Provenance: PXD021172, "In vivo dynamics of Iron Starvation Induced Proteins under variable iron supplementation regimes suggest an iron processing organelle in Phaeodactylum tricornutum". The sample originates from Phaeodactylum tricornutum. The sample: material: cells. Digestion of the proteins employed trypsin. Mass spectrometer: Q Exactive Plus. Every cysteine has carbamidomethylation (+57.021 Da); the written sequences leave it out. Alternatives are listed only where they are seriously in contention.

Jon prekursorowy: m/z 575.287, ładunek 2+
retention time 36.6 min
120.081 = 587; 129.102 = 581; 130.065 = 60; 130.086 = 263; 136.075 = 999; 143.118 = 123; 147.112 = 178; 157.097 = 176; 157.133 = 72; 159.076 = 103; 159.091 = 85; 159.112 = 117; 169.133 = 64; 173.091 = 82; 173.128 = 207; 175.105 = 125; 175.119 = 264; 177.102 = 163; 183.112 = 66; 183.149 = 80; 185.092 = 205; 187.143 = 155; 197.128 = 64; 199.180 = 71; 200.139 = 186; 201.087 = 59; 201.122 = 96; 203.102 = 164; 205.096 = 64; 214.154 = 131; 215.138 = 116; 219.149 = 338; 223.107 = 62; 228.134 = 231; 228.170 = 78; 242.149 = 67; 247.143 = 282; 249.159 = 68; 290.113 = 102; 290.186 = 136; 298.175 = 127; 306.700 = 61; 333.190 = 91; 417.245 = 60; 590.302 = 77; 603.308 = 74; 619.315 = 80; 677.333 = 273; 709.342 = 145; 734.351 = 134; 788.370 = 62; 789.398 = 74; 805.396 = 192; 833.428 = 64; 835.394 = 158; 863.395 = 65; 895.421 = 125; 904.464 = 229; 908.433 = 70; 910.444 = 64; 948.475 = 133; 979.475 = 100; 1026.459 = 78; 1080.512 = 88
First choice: IGGMATTASGQR
Estimated confidence: 90%
Modifications: none | Chemical formula: C45H80N16O17S | Calculated monoisotopic mass: 1148.5608 Da | Matched intensity: 10% | Protein: Phytanoyl-CoA dioxygenase (PTTT1_LOCUS26214, A0A8J9X7G7) | Measured neutral mass: 1148.559 Da
Fragment annotation: y1 at 175.119; y6 at 619.315; y10 at 979.475; b3 at 228.134; a2 at 143.118; a3 at 200.139